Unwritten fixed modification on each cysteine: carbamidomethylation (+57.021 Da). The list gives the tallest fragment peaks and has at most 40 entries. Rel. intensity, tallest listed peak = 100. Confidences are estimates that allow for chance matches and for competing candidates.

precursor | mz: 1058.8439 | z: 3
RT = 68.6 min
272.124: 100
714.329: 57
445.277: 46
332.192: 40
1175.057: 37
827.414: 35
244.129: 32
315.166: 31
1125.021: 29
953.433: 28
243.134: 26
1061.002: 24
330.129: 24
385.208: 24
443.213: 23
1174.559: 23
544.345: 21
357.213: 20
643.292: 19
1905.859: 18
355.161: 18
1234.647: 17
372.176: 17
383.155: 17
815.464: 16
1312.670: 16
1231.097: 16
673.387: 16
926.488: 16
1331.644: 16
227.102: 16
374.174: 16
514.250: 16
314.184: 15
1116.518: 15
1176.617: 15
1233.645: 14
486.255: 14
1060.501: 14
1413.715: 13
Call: N[Deamidated]GVIEEALVETIGCSGMTHSAAMAAEVLQGK
Chance of being right: 0.95
Lower-ranked matches: none close
Modifications: deamidation on N1; Formula: C132H220N36O48S3; Calculated mass: 3173.5043 Da; Backbone bonds with an ion: 16 of 30; Observed mass: 3173.510 Da
Fragment annotation: b3+ = 272.124 | b7+ = 714.329 | y4+ = 445.277 | y3+ = 332.192 | y23++ isotope = 1175.057 | b8+ = 827.414 | a3+ = 244.129 | y3-NH3+ = 315.166 | y22++ = 1125.021 | y19++ = 953.433 | internal IE = 243.134 | y21++ isotope = 1061.002 | internal EEA = 330.129 | b4+ = 385.208 | internal IEEA = 443.213 | y23++ = 1174.559 | y5+ = 544.345 | a4+ = 357.213 | b6+ = 643.292 | y19+ = 1905.859 | internal IEE = 372.176 | y8+ = 815.464 | y13+ = 1312.670 | y24++ = 1231.097 | y6+ = 673.387 | b9+ = 926.488 | b5+ = 514.250 | y3-H2O+ = 314.184 | y22-NH3++ = 1116.518 | a5+ = 486.255 | y21++ = 1060.501 | y14+ = 1413.715

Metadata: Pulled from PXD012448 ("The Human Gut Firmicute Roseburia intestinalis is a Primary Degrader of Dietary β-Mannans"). Organism(s): Roseburia intestinalis L1-82. Sample details: strain: L1-82; genome: PRJNA30005; medium: YCFA with 0.5% glucose; time: mid-exponential phase. The peptides come from proteins digested with trypsin. Instrument: Q Exactive, HCD.